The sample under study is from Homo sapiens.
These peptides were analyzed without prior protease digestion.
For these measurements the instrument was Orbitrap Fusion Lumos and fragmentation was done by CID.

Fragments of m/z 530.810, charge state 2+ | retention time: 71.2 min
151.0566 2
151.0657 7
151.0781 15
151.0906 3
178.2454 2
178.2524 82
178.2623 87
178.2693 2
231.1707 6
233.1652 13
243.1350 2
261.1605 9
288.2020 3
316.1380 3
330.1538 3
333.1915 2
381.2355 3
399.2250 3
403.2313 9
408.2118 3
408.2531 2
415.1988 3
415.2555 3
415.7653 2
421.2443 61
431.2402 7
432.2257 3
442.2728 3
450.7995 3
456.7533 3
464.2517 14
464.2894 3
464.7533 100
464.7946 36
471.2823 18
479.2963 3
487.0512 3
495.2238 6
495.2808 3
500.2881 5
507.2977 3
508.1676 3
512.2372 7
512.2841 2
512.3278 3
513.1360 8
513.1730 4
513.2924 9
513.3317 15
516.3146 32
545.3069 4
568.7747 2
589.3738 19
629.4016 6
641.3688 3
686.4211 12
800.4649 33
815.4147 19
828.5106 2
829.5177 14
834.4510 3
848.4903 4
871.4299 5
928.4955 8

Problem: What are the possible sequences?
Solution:
1. FLNGIIDRI - confident, 99%

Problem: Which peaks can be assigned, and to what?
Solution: 233.1652 (a2) | 261.1605 (b2) | 288.2020 (y2) | 403.2313 (y3) | 415.1988 (b4-NH3) | 432.2257 (b4) | 456.7533 (b8-NH3^2) | 516.3146 (y4) | 545.3069 (b5) | 629.4016 (y5) | 641.3688 (b6-NH3) | 686.4211 (y6) | 800.4649 (y7)

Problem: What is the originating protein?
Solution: tRNA (guanosine(18)-2'-O)-methyltransferase TARBP1 (TARBP1, Q13395), residues 1187 to 1195.

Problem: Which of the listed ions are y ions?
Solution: y2, y3, y4, y5, y6 and y7.